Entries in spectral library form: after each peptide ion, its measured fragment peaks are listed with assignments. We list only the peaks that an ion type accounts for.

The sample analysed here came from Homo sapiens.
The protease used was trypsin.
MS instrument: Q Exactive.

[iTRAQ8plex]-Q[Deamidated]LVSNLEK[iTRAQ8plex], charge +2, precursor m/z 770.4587
305.209 35 intact tag
406.258 27 a1
434.252 100 b1
451.316 66 y1
519.344 12 a2
547.337 60 b2
580.363 10 y2
618.411 11 a3
646.405 32 b3
693.439 8 y3
715.424 7 b4-H2O
733.443 9 b4
830.467 6 b5-NH3
847.477 21 b5
894.518 14 y5
960.568 11 b6
993.576 7 y6
1089.608 9 b7
1106.671 8 y7
Chance of being right: 0.99